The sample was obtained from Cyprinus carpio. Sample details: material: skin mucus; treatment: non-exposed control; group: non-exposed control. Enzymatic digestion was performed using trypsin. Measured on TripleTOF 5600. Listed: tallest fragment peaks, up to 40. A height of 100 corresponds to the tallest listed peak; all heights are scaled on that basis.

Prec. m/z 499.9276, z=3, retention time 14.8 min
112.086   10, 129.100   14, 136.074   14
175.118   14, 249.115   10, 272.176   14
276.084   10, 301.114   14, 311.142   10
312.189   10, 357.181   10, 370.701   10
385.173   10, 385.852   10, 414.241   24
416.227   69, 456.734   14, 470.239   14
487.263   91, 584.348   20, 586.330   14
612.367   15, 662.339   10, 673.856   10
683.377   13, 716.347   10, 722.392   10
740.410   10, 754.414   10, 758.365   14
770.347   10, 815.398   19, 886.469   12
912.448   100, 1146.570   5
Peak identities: 112.086 [imm(R-NH3)]; 175.118 [y1]; 272.176 [y2]; 301.114 [int(AGGD)]; 370.701 [b8²⁺]; 414.241 [b4]; 416.227 [y4]; 456.734 [b10²⁺]; 470.239 [y5-NH3]; 487.263 [y5]; 586.330 [y6]; 662.339 [b15²⁺]; 683.377 [b7]; 722.392 [b8-H2O]; 740.410 [b8]; 758.365 [y8]; 815.398 [y9]; 912.448 [b10]
Peptide: GLRSPTAGGDVASGPR
Conf.: firm, 99%
Also possible: n/a
Mods: none; Elemental formula: C61H104N22O22; Mass error: -5.7 ppm; Observed mass: 1496.761 Da; Residues whose order the peaks leave open: G1-S4, P5-A7, G9-D10, S13-G14